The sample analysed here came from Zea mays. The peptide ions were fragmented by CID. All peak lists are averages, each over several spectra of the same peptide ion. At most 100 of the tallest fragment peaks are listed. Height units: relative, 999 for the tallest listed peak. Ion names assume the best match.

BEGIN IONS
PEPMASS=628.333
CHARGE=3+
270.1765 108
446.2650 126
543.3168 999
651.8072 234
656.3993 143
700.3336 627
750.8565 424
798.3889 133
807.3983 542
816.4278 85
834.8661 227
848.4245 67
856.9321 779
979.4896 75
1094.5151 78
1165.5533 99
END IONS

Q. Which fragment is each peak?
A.
m/z 446.27: y4+
m/z 543.32: y5+ +P
m/z 656.40: y6+ +L
m/z 816.43: y7+ +C[Carbamidomethyl]
m/z 979.49: y8+ +Y
m/z 1094.52: y9+ +D
m/z 1165.55: y10+ +A
m/z 651.81: y11++ +H
m/z 700.33: y12++ +P
m/z 750.86: y13++ +T
m/z 807.40: y14++ +L
m/z 856.93: y15++ +V
m/z 270.18: b3+ +GIV
m/z 798.39: y14-H2O++
m/z 848.42: y15-NH3++

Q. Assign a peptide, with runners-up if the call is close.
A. GIVLTPHADYC[Carbamidomethyl]LPGITR
Reliability: near certain
Other candidates: none close